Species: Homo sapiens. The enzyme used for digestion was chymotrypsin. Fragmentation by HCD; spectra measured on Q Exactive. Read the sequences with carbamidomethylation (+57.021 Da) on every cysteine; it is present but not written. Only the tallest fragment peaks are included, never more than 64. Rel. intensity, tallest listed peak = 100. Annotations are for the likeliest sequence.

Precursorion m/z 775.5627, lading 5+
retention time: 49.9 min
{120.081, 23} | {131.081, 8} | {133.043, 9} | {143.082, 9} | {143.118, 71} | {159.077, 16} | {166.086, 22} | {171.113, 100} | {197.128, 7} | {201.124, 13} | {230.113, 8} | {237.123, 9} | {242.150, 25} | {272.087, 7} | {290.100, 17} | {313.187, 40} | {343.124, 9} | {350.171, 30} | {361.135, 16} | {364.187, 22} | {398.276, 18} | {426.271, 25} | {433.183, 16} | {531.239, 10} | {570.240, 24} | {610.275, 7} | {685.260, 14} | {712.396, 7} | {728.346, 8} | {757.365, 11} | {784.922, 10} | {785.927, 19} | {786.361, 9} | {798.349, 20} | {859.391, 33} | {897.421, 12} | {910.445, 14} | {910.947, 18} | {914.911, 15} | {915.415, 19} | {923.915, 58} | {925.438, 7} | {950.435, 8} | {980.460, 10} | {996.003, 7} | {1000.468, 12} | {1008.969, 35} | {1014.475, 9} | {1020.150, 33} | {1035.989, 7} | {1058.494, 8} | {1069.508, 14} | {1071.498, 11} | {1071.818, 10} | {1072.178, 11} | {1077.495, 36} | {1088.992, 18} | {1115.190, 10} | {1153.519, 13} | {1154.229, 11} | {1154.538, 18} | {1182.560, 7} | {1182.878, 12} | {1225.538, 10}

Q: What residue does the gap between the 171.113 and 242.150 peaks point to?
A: Gap 71.037: alanine (A), residue mass 71.037.

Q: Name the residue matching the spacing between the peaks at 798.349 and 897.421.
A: With a residue mass of 99.068, valine (V) matches the gap of 99.072.

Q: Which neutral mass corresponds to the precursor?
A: Neutral mass: 3872.777 Da; formula: (m/z − 1.00728) × 5.

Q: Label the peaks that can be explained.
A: y3 (433.183) | y4 (570.240) | y5 (685.260) | y6 (798.349) | y7 (897.421) | y9 (1069.508) | y12(2+) (728.346) | y14(2+) (859.391) | y15(2+) (923.915) | y16(2+) (980.460) | y17(2+) (1008.969) | y18(2+) (1088.992) | y19(2+) (1153.519) | y21(2+) (1225.538) | y26(3+) (1020.150) | y27(3+) (1058.494) | y28(3+) (1077.495) | y29(3+) (1115.190) | y31(3+) (1182.560) | b2 (171.113) | b3 (242.150) | b6 (531.239) | b20(2+) (1014.475) | y8-H2O (950.435) | y15-H2O(2+) (914.911) | y15-NH3(2+) (915.415) | y17-NH3(2+) (1000.468) | a2 (143.118) | internal AS-CO (131.081) | internal AA (143.082) | internal AS (159.077) | internal AAS (230.113) | internal SSD-H2O (272.087) | internal SSD (290.100) | internal ASSD (361.135) | F immonium (120.081) | C(cam) immonium (133.043)

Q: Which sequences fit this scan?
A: VAASSDIGDPLRELGSECGIEFDEEKTAVIDHHNY
Assignment confidence: confident

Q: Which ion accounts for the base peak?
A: What appears at m/z 171.113 is b2, namely the first 2 residues (VA), charge 1+.

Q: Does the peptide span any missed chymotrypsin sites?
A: missed=3; after L11, L14 and F22.

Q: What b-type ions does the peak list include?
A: b2, b3, b6 and b20.